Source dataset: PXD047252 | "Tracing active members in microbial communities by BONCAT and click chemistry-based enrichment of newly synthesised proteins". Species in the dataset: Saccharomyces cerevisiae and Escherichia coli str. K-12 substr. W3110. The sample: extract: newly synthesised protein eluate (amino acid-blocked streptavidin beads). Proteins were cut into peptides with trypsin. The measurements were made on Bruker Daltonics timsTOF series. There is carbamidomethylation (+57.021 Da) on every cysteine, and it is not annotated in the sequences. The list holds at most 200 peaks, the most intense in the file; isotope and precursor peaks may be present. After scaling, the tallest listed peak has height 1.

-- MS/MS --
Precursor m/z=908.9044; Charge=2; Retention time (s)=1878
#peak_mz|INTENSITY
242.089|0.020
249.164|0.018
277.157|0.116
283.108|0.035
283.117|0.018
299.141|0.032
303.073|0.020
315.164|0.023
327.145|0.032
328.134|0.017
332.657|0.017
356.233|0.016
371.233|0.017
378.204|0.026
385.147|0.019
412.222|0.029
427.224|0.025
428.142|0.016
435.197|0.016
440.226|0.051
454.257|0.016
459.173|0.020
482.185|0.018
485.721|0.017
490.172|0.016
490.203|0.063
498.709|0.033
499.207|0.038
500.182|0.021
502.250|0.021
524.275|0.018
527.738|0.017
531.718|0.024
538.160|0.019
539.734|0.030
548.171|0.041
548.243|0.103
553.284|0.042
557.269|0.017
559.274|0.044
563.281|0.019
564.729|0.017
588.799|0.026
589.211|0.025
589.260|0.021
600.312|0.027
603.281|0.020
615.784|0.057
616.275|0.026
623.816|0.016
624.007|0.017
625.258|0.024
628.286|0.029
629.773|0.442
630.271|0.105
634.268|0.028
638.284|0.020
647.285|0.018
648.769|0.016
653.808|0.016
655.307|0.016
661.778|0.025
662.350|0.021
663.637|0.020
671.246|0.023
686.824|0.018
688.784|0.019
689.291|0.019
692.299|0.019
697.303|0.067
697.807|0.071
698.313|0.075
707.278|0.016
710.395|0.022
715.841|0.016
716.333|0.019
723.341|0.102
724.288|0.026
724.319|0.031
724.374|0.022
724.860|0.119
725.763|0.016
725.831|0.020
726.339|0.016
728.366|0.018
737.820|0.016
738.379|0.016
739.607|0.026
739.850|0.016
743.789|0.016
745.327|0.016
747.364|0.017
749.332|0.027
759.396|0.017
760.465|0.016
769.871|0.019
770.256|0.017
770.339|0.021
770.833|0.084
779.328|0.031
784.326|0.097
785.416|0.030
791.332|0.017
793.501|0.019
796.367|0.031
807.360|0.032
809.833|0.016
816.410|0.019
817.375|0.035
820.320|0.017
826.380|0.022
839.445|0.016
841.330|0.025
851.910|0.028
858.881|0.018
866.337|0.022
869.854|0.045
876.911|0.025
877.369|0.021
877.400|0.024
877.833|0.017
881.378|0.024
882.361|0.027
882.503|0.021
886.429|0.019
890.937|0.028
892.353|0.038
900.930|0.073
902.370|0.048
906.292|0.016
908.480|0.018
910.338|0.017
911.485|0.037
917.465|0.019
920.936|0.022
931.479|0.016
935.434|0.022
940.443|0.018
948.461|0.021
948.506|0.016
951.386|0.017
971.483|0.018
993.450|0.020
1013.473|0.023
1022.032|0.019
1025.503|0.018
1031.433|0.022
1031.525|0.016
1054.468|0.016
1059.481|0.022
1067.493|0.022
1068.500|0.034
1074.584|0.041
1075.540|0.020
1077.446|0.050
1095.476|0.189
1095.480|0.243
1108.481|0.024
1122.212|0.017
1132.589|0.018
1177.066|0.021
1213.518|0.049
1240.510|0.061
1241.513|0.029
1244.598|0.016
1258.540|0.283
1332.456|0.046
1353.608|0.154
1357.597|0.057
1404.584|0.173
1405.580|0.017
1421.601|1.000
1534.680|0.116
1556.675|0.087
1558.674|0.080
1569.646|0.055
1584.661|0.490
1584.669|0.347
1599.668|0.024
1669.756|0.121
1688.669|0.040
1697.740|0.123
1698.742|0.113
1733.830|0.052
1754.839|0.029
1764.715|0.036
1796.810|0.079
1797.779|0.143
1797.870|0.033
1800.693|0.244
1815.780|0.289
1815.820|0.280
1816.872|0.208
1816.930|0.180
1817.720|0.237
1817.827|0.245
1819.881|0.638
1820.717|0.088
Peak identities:
| m/z | ion |
|---|---|
| 559.274 | y4 |
| 935.434 | y7 +NVY |
| 1669.756 | y13 |
| 625.258 | b5 |
| 882.361 | b7 +QE |
| 498.709 | b8++ +N |
| 1095.476 | b9 +V |
| 548.243 | b9++ |
| 1258.540 | b10 +Y |
| 629.773 | b10++ |
| 1421.601 | b11 +Y |
| 1584.669 | b12 +Y |
| 1697.740 | b13 +I |
| 378.204 | y3-H2O |
| 716.333 | y11-H2O++ |
| 826.380 | y13-H2O++ |
| 490.203 | b8-NH3++ |
| 1077.446 | b9-H2O |
| 539.734 | b9-NH3++ |
| 1240.510 | b10-H2O |
| 1357.597 | b11-CH4SO |
| 1404.584 | b11-NH3 |
| 784.326 | b12-NH3++ |
| 283.108 | a2 |
| 1556.675 | a12 |
| 876.911 | p-CH4SO++ |
| 315.164 | internal GEK |
| 589.260 | internal VYYY |
| 603.281 | internal YYYI |
| 499.207 | b8++ isotope |
| 630.271 | b10++ isotope |
| 1241.513 | b10-H2O isotope |
| 1405.580 | b11-NH3 isotope |
| 1698.742 | b13 isotope |
Interpretation: M[Oxidation]YGEKQENVYYYIT
Confidence in the match: 0.99
Modifications: oxidation on M1
Molecular formula: C83H117N17O27S
Monoisotopic mass: 1815.8026 Da
Intensity explained: 33%
Bonds covered: 9 of 13
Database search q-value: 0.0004
Taxon: Escherichia coli
Neutral mass: 1815.794 Da
Termini: one end was not made by the enzyme
Residues whose order the peaks leave open: Y2-K5, Q6-E7